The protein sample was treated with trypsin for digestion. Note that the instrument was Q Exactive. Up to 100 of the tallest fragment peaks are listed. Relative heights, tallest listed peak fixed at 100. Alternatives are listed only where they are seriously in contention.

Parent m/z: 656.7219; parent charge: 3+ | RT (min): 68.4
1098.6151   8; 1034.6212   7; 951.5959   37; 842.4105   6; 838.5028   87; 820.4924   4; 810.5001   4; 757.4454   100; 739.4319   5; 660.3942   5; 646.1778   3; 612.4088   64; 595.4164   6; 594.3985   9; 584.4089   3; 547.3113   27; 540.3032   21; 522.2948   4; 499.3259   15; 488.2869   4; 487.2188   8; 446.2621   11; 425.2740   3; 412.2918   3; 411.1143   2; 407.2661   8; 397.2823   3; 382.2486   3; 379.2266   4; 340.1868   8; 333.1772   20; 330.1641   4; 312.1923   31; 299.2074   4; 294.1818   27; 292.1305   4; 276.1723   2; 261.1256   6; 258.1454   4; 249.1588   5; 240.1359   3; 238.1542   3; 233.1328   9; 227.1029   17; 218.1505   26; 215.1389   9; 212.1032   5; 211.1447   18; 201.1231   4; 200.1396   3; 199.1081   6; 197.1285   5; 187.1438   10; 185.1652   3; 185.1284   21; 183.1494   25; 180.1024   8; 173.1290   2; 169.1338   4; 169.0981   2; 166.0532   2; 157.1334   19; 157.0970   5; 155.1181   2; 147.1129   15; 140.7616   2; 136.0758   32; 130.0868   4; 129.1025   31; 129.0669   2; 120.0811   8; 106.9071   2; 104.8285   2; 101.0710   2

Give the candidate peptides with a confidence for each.
KGITVLPEIM[Oxidation]IPLTIDAK
Confidence in the match: 0.99

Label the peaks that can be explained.
129.1025 y(1)-H2O; 130.0868 y(1)-NH3; 147.1129 y(1); 169.0981 b(2)-NH3; 183.1494 internal LP-CO; 187.1438 internal IT-CO; 197.1285 internal IT-H2O; 199.1081 internal PE-CO; 200.1396 y(2)-H2O; 201.1231 y(2)-NH3; 211.1447 internal LP; 215.1389 internal IT; 218.1505 y(2); 227.1029 internal PE; 233.1328 internal IM[Oxidation]-CO; 261.1256 internal IM[Oxidation]; 294.1818 internal PLT-H2O; 299.2074 b(3); 312.1923 internal PLT; 330.1641 internal TID; 333.1772 y(3); 340.1868 internal LPE; 379.2266 y(7)²⁺; 382.2486 b(4)-H2O; 425.2740 internal IPLT; 446.2621 y(4); 499.3259 b(5); 540.3032 internal PLTID; 547.3113 y(5); 594.3985 b(6)-H2O; 612.4088 b(6); 660.3942 y(6); 739.4319 y(7)-H2O; 757.4454 y(7); 820.4924 b(8)-H2O; 838.5028 b(8); 951.5959 b(9); 1034.6212 b(10)-CH4SO; 1098.6151 b(10)